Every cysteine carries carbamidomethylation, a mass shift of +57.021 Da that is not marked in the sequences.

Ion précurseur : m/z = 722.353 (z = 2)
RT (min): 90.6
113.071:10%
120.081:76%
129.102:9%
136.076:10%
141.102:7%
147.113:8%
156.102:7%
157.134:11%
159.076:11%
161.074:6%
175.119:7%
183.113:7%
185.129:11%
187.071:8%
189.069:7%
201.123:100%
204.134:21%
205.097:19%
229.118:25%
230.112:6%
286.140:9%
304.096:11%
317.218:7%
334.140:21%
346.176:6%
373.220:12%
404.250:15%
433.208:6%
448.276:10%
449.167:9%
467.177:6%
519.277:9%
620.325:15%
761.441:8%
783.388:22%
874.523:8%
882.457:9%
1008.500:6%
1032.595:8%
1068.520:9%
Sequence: DIFGEVYTDSIGK (0.99)
Chemical formula: C65H98N14O23
Calculated monoisotopic mass: 1442.6929 Da
Matched intensity: 73%
Backbone bonds with an ion: 11 of 12
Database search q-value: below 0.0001
Precursor neutral mass: 1442.691 Da
Stretches of unproven order: D1-I2
Ions assigned:
120.081 immonium F
129.102 y1-H2O
136.076 immonium Y
147.113 y1
159.076 internal-GE-CO
187.071 internal-GE
201.123 a2
204.134 y2
205.097 internal-FG
229.118 b2
286.140 internal-GEV
317.218 y3
334.140 internal-FGE
404.250 y4
433.208 b4
467.177 internal-YTDS
519.277 y5
620.325 y6
783.388 y7
882.457 y8
1068.520 y10

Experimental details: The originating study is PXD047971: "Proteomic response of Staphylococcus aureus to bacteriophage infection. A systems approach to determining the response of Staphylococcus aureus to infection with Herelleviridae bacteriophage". The sample comes from Staphylococcus aureus. Proteins were digested with trypsin. The mass spectrometer was Q Exactive HF.